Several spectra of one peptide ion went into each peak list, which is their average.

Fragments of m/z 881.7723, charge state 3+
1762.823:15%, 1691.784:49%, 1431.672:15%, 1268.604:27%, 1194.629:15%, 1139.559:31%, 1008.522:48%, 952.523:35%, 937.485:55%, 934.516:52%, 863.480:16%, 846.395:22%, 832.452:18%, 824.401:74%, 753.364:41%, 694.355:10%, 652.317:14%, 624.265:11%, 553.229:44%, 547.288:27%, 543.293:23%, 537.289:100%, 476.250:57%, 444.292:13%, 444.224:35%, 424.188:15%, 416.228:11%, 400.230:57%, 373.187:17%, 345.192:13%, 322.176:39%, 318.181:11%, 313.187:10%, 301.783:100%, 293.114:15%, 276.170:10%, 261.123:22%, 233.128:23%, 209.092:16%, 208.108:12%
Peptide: QPLPGAFAVAPYYEMALATDHPQR (prob. 0.99)
Elemental formula: C121H179N31O34S
Theoretical neutral mass: 2642.2951 Da
Explained intensity: 85%
Bond coverage: 12 of 23
Order not shown by the fragments: Q1-V9, P11-Y12, P22-R24
Interpreted peaks:
* 208.108 = b2-H2O
* 209.092 = b2-NH3
* 233.128 = internal PY-CO
* 261.123 = internal PY
* 293.114 = internal YE
* 318.181 = internal FAV
* 322.176 = b3-NH3
* 373.187 = internal PGAF
* 400.230 = y3
* 424.188 = internal PYY
* 444.224 = internal PGAFA
* 476.250 = b5-NH3
* 537.289 = y4
* 543.293 = internal PGAFAV
* 547.288 = b6-NH3
* 553.229 = internal PYYE
* 652.317 = y5
* 694.355 = b7-NH3
* 753.364 = y6
* 824.401 = y7
* 846.395 = y14 2+
* 863.480 = b9-H2O
* 934.516 = b10-H2O
* 937.485 = y8
* 952.523 = b10
* 1008.522 = y9
* 1139.559 = y10
* 1194.629 = b12-H2O
* 1268.604 = y11
* 1431.672 = y12
* 1691.784 = y14
* 1762.823 = y15

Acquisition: Sample species: Escherichia coli. MS/MS fragmentation: HCD.